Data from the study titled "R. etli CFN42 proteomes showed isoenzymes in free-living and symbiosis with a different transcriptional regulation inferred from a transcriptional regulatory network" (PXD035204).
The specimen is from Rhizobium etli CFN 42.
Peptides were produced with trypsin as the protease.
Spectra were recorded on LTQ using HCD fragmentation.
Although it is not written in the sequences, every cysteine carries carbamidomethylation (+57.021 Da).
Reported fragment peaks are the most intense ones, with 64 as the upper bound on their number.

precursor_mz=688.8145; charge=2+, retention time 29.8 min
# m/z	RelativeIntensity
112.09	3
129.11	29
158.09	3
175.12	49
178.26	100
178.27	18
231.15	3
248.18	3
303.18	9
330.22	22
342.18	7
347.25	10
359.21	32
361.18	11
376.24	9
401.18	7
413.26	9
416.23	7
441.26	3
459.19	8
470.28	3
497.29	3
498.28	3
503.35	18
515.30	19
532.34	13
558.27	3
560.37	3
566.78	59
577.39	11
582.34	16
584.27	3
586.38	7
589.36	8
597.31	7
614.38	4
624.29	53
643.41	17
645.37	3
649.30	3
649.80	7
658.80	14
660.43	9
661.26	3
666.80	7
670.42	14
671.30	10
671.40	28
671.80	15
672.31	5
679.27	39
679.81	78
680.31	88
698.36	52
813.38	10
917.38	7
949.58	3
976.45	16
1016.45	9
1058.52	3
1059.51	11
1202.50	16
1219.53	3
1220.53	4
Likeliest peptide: EDRYDTHVGER
Estimated confidence: 0.99
Molecular formula: C56H85N19O22 | Theoretical neutral mass: 1375.6117 Da | Mass error: +2.0 ppm | Bond coverage: 9 of 10 | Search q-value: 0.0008 | Source protein: Beta-(1-->2)glucan export ATP-binding/permease protein NdvA (ndvA, Q2K342) | Protein's organism: Rhizobium etli | Measured neutral mass: 1375.614 Da
Ion assignments: precursor-H2O++ isotope (680.31), precursor-H2O++ (679.81), y9++ (566.78), y10++ (624.29), y6 (698.36), y1 (175.12), b5 (679.27), y8 (976.45), b10 (1202.50), y3 (361.18), y7 (813.38), b8 (1016.45), b7++ (459.19), b7 (917.38), b3 (401.18), y5 (597.31), y9-NH3++ (558.27), y1-NH3 (158.09), b5-H2O (661.26), imm. R-NH3 (112.09)